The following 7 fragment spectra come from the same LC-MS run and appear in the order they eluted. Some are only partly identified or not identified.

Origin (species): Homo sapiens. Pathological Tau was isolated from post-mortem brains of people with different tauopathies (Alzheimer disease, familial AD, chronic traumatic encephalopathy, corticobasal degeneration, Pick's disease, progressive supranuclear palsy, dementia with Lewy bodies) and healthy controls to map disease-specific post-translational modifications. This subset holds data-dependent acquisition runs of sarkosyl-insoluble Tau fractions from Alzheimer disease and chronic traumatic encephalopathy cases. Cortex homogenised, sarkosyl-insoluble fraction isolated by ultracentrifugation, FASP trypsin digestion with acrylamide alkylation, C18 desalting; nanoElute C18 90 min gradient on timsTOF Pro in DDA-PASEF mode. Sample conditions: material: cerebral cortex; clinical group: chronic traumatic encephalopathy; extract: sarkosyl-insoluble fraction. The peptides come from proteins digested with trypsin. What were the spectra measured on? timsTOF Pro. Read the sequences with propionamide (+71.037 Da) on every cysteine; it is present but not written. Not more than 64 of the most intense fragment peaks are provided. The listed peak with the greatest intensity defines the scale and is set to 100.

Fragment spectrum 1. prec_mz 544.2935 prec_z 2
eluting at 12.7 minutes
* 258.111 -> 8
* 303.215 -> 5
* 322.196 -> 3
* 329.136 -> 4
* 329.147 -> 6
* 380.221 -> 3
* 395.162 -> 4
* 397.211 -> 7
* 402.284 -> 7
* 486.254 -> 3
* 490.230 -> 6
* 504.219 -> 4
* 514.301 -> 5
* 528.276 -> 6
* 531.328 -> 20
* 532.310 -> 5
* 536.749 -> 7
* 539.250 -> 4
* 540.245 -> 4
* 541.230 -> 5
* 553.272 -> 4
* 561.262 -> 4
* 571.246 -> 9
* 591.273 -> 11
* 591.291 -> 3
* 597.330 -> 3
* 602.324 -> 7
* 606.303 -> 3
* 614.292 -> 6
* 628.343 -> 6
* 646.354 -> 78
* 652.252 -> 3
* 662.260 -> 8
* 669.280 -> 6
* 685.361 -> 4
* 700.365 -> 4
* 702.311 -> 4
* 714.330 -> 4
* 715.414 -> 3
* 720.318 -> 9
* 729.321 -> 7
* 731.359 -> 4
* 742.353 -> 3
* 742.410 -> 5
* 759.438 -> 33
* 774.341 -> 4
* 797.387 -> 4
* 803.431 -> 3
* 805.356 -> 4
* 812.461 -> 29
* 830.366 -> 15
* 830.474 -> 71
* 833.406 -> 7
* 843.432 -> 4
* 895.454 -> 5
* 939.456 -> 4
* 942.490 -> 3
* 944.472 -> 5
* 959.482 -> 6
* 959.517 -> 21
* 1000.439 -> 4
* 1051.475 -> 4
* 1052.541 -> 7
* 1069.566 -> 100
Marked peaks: 303.215 y2 | 402.284 y3 | 531.328 y4 | 646.354 y5 | 759.438 y6 | 380.221 y6(2+) | 830.474 y7 | 959.517 y8 | 258.111 b2 | 329.147 b3 | 514.301 y4-NH3 | 628.343 y5-H2O | 742.410 y6-NH3 | 812.461 y7-H2O | 942.490 y8-NH3 | 539.250 b5-H2O | 669.280 b6-NH3 | 895.454 b8-H2O
Match: QEAIDEVKR (99%)
Mods: none; Monoisotopic mass: 1086.5669 Da; Precursor mass error: +5.1 ppm

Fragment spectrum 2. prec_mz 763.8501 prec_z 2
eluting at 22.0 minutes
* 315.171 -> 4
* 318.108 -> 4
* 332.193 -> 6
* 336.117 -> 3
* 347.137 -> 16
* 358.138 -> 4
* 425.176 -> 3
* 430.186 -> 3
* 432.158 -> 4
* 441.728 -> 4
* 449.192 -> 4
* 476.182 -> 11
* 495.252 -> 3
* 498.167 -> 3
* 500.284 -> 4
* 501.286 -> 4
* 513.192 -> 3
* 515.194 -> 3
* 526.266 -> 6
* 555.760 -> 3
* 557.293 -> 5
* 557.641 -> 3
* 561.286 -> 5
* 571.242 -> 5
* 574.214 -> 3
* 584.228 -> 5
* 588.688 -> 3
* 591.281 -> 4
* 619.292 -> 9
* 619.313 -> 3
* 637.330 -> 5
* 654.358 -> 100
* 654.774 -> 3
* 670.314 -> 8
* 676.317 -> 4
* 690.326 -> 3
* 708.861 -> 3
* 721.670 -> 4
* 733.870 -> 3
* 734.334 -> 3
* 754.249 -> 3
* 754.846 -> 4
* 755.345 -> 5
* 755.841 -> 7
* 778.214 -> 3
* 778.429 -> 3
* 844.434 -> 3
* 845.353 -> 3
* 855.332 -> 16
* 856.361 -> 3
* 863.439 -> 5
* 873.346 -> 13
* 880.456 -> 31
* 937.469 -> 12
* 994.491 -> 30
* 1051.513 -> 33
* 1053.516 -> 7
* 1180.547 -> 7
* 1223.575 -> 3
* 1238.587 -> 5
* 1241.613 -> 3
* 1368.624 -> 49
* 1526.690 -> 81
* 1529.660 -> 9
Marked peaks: 332.193 y3 | 500.284 y5 | 557.293 y6 | 654.358 y7 | 880.456 y9 | 937.469 y10 | 994.491 y11 | 1051.513 y12 | 526.266 y12(2+) | 1180.547 y13 | 619.292 y14(2+) | 1368.624 y15 | 347.137 b4 | 476.182 b5 | 873.346 b10 | 315.171 y3-NH3 | 637.330 y7-NH3 | 863.439 y9-NH3 | 515.194 b6-H2O | 855.332 b10-H2O | 754.846 p-H2O(2+) | 755.345 p-NH3(2+) | 1526.690 p | 755.841 p-NH3(2+) 13C
Match: SAMGEGGGPEPGPANAK (99%)
Mods: none; Monoisotopic mass: 1525.6831 Da; Precursor mass error: +1.7 ppm

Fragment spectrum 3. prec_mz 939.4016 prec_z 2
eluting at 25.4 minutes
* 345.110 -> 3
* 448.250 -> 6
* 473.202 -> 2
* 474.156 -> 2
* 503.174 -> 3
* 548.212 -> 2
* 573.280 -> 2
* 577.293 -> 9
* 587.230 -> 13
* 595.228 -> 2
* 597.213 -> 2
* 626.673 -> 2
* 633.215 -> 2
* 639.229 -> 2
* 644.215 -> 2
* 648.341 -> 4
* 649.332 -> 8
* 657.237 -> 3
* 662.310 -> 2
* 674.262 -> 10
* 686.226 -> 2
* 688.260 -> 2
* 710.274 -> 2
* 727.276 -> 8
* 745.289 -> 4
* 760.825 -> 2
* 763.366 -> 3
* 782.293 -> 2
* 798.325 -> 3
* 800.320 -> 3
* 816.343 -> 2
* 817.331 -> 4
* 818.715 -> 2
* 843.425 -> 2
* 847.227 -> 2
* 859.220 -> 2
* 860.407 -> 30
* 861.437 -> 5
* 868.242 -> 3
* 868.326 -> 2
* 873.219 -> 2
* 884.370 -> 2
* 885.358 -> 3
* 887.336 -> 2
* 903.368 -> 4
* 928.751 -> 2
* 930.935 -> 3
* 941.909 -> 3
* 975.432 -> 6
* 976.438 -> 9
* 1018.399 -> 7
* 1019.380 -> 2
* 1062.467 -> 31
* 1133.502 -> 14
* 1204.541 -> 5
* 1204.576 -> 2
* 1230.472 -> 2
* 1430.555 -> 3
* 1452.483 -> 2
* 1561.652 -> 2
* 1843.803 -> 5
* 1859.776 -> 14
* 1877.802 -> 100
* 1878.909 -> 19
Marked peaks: 448.250 y4 | 577.293 y5 | 860.407 y8 | 975.432 y9 | 1062.467 y10 | 1133.502 y11 | 1204.541 y12 | 760.825 y15(2+) | 587.230 b5 | 674.262 b6 | 816.343 b8 | 903.368 b9 | 1018.399 b10 | 1230.472 b12 | 1430.555 b14 | 657.237 b6-NH3 | 798.325 b8-H2O | 885.358 b9-H2O | 1877.802 p
Match: LEDNDSAASDPDAETTAR (99%)
Mods: none; Monoisotopic mass: 1876.7923 Da; Precursor mass error: -1.9 ppm

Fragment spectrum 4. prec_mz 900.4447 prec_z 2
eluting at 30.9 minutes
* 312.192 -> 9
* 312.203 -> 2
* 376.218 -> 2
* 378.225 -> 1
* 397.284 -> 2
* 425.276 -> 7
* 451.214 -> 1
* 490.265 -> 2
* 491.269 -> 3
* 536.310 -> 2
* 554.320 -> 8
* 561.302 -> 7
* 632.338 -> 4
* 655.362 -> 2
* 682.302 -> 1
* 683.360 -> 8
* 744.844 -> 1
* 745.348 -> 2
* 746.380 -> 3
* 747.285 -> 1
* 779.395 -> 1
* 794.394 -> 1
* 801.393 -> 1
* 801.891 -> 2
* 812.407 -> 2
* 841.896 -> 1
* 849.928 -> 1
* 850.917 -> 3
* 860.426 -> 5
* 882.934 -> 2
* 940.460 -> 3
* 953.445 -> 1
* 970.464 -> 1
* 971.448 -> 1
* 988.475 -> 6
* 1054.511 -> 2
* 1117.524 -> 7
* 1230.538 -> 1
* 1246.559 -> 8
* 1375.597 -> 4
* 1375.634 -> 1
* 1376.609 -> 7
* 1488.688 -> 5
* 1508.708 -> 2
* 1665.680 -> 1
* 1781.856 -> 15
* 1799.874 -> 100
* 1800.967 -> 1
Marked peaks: 376.218 y3 | 490.265 y4 | 561.302 y5 | 632.338 y6 | 746.380 y7 | 860.426 y8 | 988.475 y9 | 1117.524 y10 | 1246.559 y11 | 1375.597 y12 | 1488.688 y13 | 744.844 y13(2+) | 801.393 y14(2+) | 849.928 y15(2+) | 312.192 b3 | 425.276 b4 | 554.320 b5 | 683.360 b6 | 812.407 b7 | 940.460 b8 | 1054.511 b9 | 970.464 y9-H2O | 971.448 y9-NH3 | 536.310 b5-H2O | 794.394 b7-H2O | 1508.708 b14-NH3 | 397.284 a4 | 655.362 a6 | 1799.874 p | 745.348 y13(2+) 13C | 801.891 y14(2+) 13C | 1376.609 y12 13C
Match: TPIIEEEQNNAANTQK (99%)
Mods: none; Monoisotopic mass: 1798.8697 Da; Precursor mass error: +2.8 ppm

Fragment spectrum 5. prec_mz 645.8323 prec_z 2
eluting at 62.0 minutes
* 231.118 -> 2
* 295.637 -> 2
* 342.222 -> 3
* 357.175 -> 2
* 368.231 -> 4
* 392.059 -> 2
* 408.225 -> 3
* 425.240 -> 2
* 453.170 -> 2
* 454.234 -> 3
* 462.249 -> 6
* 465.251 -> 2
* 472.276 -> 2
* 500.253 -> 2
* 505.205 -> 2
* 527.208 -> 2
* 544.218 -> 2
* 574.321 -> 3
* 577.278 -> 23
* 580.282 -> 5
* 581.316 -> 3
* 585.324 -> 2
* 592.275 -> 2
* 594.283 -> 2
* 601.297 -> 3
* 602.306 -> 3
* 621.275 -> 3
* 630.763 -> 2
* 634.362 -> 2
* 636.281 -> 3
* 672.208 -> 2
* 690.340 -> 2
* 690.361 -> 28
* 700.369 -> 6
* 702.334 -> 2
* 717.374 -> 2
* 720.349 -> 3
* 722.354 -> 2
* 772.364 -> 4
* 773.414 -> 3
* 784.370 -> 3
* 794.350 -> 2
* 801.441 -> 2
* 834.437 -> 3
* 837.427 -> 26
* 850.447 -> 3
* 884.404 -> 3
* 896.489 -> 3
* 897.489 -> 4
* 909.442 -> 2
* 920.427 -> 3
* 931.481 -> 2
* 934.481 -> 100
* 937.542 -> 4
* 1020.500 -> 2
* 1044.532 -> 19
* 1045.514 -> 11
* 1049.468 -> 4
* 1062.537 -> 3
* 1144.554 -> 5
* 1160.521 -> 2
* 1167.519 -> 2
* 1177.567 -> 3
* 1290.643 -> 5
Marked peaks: 462.249 y3 | 577.278 y4 | 690.361 y5 | 837.427 y6 | 934.481 y7 | 1062.537 y8 | 1177.567 y9 | 357.175 b3 | 454.234 b4 | 601.297 b5 | 1044.532 y8-H2O | 1045.514 y8-NH3 | 580.282 y9-H2O(2+) | 1290.643 p
Match: LDQPFIDCIR (99%)
Mods: only the fixed ones; Monoisotopic mass: 1289.6438 Da; Precursor mass error: +4.8 ppm

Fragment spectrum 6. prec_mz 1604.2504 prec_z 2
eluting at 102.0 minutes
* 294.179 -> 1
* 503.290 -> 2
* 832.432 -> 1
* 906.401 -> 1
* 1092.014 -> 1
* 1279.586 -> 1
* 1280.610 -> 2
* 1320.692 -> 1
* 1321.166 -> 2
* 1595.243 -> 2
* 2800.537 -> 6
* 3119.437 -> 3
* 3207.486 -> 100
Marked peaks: 503.290 y5 | 832.432 y8 | 1279.586 y11 | 906.401 b8 | 1595.243 p-H2O(2+) | 3207.486 p
Match: SEEM[Oxidation]TLAQLFLQSEAAYCCVSELGELGK (60%); else other (40%)

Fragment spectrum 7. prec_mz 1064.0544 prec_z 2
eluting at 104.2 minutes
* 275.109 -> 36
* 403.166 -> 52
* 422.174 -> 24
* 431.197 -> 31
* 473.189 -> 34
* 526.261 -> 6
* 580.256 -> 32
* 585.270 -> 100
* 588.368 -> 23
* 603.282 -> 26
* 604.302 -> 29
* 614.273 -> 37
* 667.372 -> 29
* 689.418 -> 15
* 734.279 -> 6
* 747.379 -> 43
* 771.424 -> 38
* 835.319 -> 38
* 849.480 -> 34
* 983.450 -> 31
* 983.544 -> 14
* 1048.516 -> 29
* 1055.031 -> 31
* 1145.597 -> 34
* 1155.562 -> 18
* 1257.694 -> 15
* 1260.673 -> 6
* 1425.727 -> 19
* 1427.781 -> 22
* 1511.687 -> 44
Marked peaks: 588.368 y5 | 689.418 y6 | 1257.694 y10 | 275.109 b2 | 403.166 b3 | 603.282 b5 | 983.544 b9 | 585.270 b5-H2O | 1055.031 p-H2O(2+)
Match: [Gln->pyro-Glu]-QYQSIVPALYEYTSQLLK (90%)
Mods: cyclisation to pyroglutamate on the N-terminus; Monoisotopic mass: 2126.0936 Da; Precursor mass error: +0.3 ppm